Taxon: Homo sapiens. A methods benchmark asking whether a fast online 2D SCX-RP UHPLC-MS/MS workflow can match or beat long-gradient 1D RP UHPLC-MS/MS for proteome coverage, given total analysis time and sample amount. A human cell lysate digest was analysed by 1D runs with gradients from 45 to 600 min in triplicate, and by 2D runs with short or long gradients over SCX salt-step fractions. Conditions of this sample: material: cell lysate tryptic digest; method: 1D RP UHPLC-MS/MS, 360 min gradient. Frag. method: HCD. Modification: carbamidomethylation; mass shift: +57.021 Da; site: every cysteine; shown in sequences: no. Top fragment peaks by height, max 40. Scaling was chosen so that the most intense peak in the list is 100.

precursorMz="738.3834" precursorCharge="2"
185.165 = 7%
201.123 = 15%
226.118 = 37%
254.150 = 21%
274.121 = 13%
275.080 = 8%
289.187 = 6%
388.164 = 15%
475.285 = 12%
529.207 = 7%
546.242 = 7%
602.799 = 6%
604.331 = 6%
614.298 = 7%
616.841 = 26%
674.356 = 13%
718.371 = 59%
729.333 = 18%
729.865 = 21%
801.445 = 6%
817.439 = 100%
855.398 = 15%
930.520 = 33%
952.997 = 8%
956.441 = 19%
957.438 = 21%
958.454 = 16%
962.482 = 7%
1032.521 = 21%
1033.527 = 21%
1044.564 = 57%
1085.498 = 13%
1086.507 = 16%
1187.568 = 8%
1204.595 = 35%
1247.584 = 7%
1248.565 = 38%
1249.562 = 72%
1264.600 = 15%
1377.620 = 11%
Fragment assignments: y4 475.285 | y5 +E 604.331 | y6 +N 718.371 | y7 +V 817.439 | y8 +L 930.520 | y9 +N 1044.564 | y10 +C 1204.595 | y10++ 602.799 | b5 546.242 | y10-NH3 1187.568 | b3-H2O 254.150 | b5-NH3 529.207 | b8-NH3 855.398 | precursor-NH3++ 729.865 | int(SL) 201.123 | int(LC) 274.121 | int(CN) 275.080 | int(LCN) 388.164
Match: ASLCNLVNENTLK (very strong)
Calculated monoisotopic mass: 1474.7450 Da
Matched intensity: 52%
Backbone bonds with an ion: 7 of 12
Taxon: Homo sapiens
Neutral mass: 1474.752 Da